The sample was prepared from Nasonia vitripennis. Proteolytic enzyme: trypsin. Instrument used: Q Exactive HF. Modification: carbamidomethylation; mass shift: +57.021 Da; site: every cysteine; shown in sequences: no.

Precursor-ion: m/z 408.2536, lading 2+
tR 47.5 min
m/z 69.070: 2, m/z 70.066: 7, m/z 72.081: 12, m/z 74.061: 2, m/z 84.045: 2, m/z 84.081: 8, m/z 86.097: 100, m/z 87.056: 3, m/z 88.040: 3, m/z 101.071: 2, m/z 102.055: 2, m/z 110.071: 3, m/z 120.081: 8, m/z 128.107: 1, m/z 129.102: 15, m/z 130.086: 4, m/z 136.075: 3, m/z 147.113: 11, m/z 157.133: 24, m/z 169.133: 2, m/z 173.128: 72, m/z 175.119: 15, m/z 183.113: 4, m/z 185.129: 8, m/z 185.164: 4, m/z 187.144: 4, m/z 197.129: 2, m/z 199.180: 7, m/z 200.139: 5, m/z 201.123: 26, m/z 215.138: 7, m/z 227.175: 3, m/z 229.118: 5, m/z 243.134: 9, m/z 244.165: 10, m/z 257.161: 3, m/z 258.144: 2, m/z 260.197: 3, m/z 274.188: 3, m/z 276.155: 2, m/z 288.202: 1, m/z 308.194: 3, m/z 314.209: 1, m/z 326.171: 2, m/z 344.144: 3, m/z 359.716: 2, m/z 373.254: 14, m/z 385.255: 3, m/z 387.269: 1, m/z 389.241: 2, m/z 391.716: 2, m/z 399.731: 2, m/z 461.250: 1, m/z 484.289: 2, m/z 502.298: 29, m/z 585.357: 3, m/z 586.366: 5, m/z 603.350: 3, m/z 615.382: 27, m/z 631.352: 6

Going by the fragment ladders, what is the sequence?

Precursor m/z 408.2536, charge 2+, neutral mass 814.493 Da.

y ions, from the C-terminus, starting at water plus a proton (19.018):
y1 175.119: +156.101 = R
y2 274.188: +99.069 = V
y3 373.254: +99.066 = V
y4 502.298: +129.044 = E
y5 615.382: +113.084 = L/I
Last y -> MH+ (whole peptide): 200.12 = a mass that would fit L/I + S, or T + V

Stepping through the b ions from the N-terminus, beginning from a proton (1.007):
b2 201.123: +200.116 = a mass that would fit L/I + S, or T + V
b3 314.209: +113.086 = L/I

Reading, N- to C-terminus: (200.116 Da)LEVVR (unresolved stretches are given as masses). I and L are not distinguished.

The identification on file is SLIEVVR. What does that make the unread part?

200.116 = SL (calculated 200.116)
Calculated mass 814.491 Da; observed 814.493 Da.

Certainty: high, 99%
Matched peaks: 72.081 imm(V), 84.045 imm(E-H2O), 86.097 imm(L/I), 102.055 imm(E), 173.128 a2, 175.119 y1, 183.113 b2-H2O, 199.180 internal-LI-CO, 201.123 b2, 215.138 internal-IE-CO, 227.175 internal-LI, 229.118 internal-EV, 243.134 internal-IE, 257.161 y2-NH3, 274.188 y2, 308.194 y5(2+), 314.209 b3, 373.254 y3, 484.289 y4-H2O, 502.298 y4, 615.382 y5